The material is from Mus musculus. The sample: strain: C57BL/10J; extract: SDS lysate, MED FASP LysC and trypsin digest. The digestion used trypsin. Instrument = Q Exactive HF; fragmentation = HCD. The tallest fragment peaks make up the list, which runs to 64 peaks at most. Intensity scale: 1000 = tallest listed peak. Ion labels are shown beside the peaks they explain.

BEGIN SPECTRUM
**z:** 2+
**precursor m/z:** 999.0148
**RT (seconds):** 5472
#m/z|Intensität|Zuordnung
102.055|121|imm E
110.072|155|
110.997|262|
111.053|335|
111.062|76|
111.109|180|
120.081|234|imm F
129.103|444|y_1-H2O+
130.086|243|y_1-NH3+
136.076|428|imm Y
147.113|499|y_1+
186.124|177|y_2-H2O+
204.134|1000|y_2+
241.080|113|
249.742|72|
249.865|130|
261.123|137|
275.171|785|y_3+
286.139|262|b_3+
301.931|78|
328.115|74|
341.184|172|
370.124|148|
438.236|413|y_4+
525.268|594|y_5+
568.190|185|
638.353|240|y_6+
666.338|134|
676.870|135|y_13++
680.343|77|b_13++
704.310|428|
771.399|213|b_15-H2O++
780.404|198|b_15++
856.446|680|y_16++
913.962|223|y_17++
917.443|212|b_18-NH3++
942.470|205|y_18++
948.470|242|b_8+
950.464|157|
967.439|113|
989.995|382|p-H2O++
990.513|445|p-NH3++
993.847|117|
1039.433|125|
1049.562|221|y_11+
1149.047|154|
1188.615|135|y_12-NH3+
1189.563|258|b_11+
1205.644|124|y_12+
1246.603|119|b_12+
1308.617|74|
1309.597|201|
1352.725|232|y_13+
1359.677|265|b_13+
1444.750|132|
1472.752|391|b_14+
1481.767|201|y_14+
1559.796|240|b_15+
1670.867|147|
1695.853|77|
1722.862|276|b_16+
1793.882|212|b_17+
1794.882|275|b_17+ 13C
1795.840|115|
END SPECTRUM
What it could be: {"IGDMVEFRGPSGLLSYAGK": "99%"}
Mass error: +3.1 ppm; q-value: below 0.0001; Source protein: NADH-cytochrome b5 reductase 1 (Cyb5r1, Q9DB73); Position in protein: 140-158; Organism: Mus musculus; Order not shown by the fragments: M4-V5, G9-S11